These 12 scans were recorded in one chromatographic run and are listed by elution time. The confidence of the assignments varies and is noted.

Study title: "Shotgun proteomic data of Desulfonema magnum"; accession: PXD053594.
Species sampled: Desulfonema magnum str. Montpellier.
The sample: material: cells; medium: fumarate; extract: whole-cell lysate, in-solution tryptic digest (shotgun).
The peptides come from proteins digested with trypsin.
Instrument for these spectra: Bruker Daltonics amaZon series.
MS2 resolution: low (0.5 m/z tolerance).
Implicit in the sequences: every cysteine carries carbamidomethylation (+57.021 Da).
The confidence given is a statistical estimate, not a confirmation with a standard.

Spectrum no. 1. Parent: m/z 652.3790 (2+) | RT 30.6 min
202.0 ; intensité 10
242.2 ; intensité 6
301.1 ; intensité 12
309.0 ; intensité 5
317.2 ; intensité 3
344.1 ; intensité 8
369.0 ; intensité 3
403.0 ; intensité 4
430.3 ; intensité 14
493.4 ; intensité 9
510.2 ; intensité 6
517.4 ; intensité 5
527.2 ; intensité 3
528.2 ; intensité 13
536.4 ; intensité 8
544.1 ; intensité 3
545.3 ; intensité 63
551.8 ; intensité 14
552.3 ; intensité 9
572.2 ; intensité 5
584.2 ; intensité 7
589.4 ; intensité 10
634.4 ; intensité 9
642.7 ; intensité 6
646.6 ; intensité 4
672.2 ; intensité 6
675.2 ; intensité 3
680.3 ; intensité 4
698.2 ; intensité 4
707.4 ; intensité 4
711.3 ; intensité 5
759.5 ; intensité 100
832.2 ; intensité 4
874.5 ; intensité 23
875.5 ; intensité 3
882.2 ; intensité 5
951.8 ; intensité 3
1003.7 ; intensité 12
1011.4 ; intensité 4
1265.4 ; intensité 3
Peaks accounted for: none
What it could be: unknown

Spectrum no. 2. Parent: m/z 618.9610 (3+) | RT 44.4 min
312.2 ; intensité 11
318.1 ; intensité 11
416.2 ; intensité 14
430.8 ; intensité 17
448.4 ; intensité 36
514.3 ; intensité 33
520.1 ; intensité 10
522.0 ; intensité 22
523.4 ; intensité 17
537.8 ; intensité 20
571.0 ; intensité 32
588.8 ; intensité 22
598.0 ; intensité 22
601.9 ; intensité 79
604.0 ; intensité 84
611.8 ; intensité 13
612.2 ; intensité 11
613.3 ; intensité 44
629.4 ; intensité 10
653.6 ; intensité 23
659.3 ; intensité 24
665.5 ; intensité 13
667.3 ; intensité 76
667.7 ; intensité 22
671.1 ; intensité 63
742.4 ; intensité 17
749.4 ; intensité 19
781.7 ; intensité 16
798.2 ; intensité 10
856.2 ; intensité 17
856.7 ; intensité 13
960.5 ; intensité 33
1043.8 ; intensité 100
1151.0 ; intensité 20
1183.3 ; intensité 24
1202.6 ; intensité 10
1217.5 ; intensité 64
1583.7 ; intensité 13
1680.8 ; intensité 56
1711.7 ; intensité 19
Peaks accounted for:
312.2 y2+ +HR
671.1 y12++
749.4 y13++ +R
856.2 y16++ +GGV
571.0 y16+++
514.3 b6+
416.2 b9++ +PGY
960.5 b10+ +E
537.8 b12++ +GG
1202.6 b13+ +Q
601.9 b13++
667.3 b14++ +M
1680.8 b17+ +PIH
448.4 y8++ or y12+++
613.3 parent-H2O+++
What it could be:
  SGGGVRPGYEGGQMPIHR (confident, 99%)
Mods: none; Chemical formula: C78H123N27O24S; Mass error: -18.5 ppm; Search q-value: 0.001; Protein: Large ribosomal subunit protein uL15 (rplO, A0A975BHN2); Order not shown by the fragments: S1-G2, G3-V5, P7-Y9, P15-I16

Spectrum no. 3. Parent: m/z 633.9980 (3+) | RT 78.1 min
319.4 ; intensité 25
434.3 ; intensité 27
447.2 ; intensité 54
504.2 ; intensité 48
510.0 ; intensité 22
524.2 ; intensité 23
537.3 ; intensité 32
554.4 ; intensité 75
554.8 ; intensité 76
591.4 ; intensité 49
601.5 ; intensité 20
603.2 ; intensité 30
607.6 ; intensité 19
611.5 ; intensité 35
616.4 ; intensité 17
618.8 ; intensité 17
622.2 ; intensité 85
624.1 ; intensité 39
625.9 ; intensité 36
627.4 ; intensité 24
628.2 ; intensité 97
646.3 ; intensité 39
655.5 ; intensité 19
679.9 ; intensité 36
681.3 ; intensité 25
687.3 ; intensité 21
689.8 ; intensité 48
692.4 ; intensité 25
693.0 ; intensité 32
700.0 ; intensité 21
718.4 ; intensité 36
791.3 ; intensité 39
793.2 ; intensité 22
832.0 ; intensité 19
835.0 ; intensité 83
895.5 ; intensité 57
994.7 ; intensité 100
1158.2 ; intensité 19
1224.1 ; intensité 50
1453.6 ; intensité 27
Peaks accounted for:
319.4 y3+ +SGR
447.2 y5+ +GA
504.2 y6+ +G
591.4 y7+ +S
692.4 y8+ +T
793.2 y9+ +T
693.0 y14++
895.5 b7+
994.7 b8+ +V
554.4 b9++ +I
655.5 b11++ +TT
1453.6 b13+ +SG
791.3 b15++ +GA
835.0 b16++ +S
627.4 b5-H2O+
What it could be:
  MDRLEHLVITTSGGASGR (confident, 99%)
Mods: none; Chemical formula: C78H134N26O27S; Mass error: +4.7 ppm; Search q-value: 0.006; Protein: DNA-binding domain-containing protein (dnm_067870, A0A975BSA8); Order not shown by the fragments: M1-L4, E5-L7, G14-A15, G17-R18

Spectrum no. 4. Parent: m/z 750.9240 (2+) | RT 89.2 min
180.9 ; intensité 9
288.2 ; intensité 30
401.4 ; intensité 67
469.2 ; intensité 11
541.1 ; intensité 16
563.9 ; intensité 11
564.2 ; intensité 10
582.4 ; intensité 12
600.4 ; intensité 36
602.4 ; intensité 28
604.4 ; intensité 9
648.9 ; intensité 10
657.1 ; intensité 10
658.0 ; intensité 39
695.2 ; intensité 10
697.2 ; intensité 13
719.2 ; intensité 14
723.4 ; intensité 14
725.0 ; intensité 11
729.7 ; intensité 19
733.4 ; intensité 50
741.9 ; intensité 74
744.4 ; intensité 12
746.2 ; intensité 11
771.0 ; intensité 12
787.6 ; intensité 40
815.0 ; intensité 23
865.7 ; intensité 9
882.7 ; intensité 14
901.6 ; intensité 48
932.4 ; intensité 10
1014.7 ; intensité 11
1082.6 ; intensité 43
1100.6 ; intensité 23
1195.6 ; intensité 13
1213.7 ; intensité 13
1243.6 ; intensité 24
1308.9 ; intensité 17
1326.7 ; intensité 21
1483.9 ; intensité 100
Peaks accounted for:
288.2 y2+ +IR
401.4 y3+ +I
787.6 y7+
901.6 y8+ +N
1014.7 y9+ +L
1243.6 y11+ +QT
658.0 y12++ +A
600.4 b6+
1100.6 b11+
1213.7 b12+ +I
1326.7 b13+ +I
648.9 y12-H2O++
469.2 b5-H2O+
582.4 b6-H2O+
697.2 b7-NH3+
1082.6 b11-H2O+
1195.6 b12-H2O+
1308.9 b13-H2O+
741.9 parent-H2O++
What it could be:
  SVAQTLNGETVIIR (fairly confident, 95%)
Mods: none; Chemical formula: C64H113N19O22; Mass error: +1.8 ppm; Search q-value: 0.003; Protein: GAF domain-containing protein (dnm_047760, A0A975BN32); Order not shown by the fragments: S1-V2, Q4-T5, G8-V11

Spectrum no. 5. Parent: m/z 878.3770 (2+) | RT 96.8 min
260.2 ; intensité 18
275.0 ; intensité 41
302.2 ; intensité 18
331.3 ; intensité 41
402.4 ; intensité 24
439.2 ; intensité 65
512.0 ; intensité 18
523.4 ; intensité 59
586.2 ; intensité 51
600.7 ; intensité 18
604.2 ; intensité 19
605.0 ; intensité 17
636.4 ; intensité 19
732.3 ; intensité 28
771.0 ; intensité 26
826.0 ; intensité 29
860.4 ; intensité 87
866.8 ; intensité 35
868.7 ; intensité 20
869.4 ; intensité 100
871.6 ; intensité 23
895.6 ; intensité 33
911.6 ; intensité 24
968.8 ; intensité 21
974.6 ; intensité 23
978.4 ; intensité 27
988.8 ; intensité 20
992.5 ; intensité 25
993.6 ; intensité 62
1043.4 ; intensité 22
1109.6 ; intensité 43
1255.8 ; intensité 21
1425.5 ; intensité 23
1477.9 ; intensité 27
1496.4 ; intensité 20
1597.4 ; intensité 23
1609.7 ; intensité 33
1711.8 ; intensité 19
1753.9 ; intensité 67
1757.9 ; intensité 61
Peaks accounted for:
260.2 y2+ +LK
331.3 y3+ +A
402.4 y4+ +A
732.3 y8+
992.5 y10+ +ME
895.6 b8+
1425.5 b14+
1609.7 b16+ +AL
974.6 y10-H2O+
826.0 y16-H2O++
302.2 b3-H2O+
869.4 parent-H2O++
What it could be:
  SMTIDESMEDASGAALK (confident, 98%)
Mods: none; Chemical formula: C70H118N18O30S2; Mass error: -17.5 ppm; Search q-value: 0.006; Protein: Quinone interacting membrane bound oxidoreductase, subunit B (qmoB, A0A975BTP3); Order not shown by the fragments: S1-S7, D10-G13

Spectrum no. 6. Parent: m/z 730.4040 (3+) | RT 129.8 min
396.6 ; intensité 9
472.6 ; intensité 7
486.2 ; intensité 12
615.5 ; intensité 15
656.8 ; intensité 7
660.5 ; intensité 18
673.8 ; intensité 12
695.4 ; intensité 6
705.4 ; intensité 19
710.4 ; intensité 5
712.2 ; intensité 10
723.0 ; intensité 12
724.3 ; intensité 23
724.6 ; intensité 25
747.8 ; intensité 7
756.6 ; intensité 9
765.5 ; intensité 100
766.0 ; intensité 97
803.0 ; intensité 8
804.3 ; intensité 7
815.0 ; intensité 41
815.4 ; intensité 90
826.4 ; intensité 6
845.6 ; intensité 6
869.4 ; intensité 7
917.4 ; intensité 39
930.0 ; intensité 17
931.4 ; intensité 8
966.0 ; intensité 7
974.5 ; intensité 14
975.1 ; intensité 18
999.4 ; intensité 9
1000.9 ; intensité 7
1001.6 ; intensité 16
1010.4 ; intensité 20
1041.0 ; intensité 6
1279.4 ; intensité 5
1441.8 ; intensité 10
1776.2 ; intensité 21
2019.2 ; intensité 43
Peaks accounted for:
765.5 y14++
815.4 y15++ +V
1776.2 y16+ +F
917.4 y17++ +G
974.5 y18++ +D
2019.2 y19+ +A
1010.4 y19++
673.8 y19+++
660.5 b7+
756.6 y14-H2O++
724.6 parent-H2O+++
What it could be:
  AVADGFVPGETLFPIEEAAKK (fairly confident, 90%)
Mods: none; Chemical formula: C101H157N23O31; Mass error: +22.2 ppm; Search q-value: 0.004; Protein: Ketol-acid reductoisomerase (ilvC, A0A975GLE7); Order not shown by the fragments: A1-V2, P8-K21

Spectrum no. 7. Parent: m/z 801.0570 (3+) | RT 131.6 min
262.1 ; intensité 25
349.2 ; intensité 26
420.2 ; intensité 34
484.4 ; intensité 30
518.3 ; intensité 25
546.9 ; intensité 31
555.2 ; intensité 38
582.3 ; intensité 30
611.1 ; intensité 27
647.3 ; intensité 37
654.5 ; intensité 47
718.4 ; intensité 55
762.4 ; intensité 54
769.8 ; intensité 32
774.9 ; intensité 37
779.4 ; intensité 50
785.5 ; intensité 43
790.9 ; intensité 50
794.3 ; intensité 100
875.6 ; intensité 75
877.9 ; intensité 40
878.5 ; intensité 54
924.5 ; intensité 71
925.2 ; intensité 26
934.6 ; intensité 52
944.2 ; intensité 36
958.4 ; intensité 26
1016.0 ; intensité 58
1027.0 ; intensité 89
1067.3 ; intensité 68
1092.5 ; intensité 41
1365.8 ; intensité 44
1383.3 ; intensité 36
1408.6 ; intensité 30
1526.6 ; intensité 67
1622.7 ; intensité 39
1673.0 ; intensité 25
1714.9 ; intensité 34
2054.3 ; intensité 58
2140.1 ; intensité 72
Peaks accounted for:
262.1 y2+ +DK
349.2 y3+ +S
420.2 y4+ +A
647.3 y6+ +IN
762.4 y7+ +D
875.6 y8+ +L
518.3 y9++ +C
1092.5 y10+ +G
546.9 y10++
582.3 y11++ +A
1016.0 y19++
484.4 b5+
555.2 b6+ +A
1526.6 b15+
877.9 b17++ +LD
934.6 b18++ +I
1027.0 b20++ +NA
2140.1 b21+ +S
611.1 b12-H2O++
What it could be:
  SIGIIANQPNVMAGCLDINASDK (confident, 99%)
Mods: only the fixed ones; Chemical formula: C100H169N29O35S2; Mass error: -11.9 ppm; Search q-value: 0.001; Protein: Propionyl-CoA carboxylase beta chain (pccB, A0A975BR10); Order not shown by the fragments: S1-I4, N7-M12, D22-K23

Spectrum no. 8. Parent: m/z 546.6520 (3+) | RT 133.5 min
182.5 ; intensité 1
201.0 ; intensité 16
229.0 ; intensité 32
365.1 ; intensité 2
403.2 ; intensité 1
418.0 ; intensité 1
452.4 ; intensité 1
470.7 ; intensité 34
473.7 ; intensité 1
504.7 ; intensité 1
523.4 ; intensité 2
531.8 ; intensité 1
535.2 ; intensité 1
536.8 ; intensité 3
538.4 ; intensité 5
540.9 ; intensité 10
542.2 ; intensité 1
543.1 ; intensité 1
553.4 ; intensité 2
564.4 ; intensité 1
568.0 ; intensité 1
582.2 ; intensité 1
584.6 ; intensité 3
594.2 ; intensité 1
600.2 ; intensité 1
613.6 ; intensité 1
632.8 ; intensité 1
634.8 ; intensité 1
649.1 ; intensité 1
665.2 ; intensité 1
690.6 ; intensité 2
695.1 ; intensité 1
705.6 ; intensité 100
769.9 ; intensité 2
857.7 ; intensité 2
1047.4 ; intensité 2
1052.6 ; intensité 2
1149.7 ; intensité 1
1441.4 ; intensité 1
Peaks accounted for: none
What it could be: none found

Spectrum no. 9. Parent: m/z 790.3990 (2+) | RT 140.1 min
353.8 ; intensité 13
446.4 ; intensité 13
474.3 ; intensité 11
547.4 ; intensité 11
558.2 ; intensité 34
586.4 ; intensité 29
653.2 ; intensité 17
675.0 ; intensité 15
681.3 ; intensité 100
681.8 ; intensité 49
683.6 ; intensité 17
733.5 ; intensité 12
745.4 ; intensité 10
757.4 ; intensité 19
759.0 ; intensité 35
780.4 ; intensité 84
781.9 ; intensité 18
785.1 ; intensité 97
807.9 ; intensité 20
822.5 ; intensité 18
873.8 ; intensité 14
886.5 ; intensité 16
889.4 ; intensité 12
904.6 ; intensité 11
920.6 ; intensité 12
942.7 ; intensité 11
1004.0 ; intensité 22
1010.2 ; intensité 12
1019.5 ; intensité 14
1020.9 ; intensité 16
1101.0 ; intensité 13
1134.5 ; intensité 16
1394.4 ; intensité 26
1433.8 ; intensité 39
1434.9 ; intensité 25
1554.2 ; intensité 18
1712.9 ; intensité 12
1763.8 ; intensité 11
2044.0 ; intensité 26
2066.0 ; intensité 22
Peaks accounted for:
446.4 y4+
547.4 y5+ +T
822.5 y7+ +QF
681.3 y12++
558.2 b5+
886.5 b8+ +AEQ
1134.5 b10+ +FT
1433.8 b13+ +DAI
1434.9 b13+ M+1
What it could be:
  AFPELAEQFTDAIK (fairly confident, 90%)
Mods: none; Chemical formula: C73H110N16O23; Mass error: -6.0 ppm; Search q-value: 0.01; Protein: Transketolase (tkt, A0A975GQR3); Order not shown by the fragments: A1-F2, P3-L5, A6-E7, D11-I13

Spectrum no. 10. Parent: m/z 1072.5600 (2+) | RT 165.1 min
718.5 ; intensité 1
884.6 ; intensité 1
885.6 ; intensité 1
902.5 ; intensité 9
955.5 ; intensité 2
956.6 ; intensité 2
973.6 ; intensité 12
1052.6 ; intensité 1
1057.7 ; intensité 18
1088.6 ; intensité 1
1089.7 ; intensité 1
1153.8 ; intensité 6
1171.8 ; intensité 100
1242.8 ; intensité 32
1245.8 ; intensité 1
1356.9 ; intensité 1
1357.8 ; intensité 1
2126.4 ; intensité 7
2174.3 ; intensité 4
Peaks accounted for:
718.5 y6+
1057.7 y9+ +PEI
1171.8 y10+ +N
1242.8 y11+ +A
902.5 b9+
973.6 b10+ +A
1153.8 y10-H2O+
884.6 b9-H2O+
955.5 b10-H2O+
What it could be:
  ADVGDVMTLANPEIVEEITK (tentative, 60%)

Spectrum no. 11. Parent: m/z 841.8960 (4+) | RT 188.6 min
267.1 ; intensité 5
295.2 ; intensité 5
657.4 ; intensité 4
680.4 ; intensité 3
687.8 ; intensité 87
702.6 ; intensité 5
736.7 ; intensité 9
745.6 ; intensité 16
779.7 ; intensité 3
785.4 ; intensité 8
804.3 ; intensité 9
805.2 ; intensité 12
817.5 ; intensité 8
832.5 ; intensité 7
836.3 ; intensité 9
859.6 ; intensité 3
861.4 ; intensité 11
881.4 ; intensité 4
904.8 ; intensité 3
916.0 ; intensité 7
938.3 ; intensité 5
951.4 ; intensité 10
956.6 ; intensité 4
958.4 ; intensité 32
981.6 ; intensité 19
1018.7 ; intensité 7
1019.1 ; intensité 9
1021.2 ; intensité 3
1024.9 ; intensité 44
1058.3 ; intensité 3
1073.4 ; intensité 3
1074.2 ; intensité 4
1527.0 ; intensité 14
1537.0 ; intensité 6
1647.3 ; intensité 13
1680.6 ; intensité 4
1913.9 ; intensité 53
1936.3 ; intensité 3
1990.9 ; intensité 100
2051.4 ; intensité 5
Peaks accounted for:
956.6 y7+
687.8 y10++ +FRD
745.6 y11++ +D
916.0 y14++ +LID
702.6 y16+++ +HH
785.4 y18+++ +FT
861.4 y20+++ +LD
1073.4 y25+++
295.2 b2+ +FF
881.4 b14++
1990.9 b16+ +DD
836.3 b20+++
817.5 y19-H2O+++
1527.0 y24-H2O++
267.1 a2+
What it could be:
  FFEACELDFTHHLIDDFRDPAYYTWR (fairly confident, 90%)
Mods: only the fixed ones; Chemical formula: C157H210N38O44S; Mass error: +13.8 ppm; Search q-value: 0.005; Protein: Sulfite reductase, dissimilatory-type, subunit beta (dsrB, A0A975GSN7); Order not shown by the fragments: E3-E6, L7-D8, F9-T10, F17-D19, A21-R26

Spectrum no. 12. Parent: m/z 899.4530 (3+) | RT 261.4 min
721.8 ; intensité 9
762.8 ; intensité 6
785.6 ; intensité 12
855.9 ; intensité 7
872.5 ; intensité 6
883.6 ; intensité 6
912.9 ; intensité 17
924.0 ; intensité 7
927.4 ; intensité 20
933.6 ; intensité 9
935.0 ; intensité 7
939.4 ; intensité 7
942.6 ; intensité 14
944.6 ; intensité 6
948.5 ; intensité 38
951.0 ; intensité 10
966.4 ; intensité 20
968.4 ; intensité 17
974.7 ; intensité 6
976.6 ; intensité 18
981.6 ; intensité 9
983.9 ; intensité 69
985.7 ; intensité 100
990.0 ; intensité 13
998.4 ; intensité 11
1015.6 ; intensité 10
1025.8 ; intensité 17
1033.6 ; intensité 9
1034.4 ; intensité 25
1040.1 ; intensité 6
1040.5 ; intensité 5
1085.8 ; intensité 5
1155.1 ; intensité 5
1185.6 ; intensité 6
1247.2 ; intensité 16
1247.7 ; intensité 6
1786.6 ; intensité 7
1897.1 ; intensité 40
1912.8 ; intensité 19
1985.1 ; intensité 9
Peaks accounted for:
872.5 y9+
985.7 y10+ +I
1912.8 y18+
883.6 b8+
998.4 b9+ +D
912.9 b16++
948.5 b17++ +A
983.9 b18++ +A
1033.6 b19++ +V
1155.1 b21++ +NE
1247.2 b23++ +AL
939.4 b17-H2O++
What it could be:
  EVVDPEDVDMLQDLIIAAVNEALGK (tentative, 60%)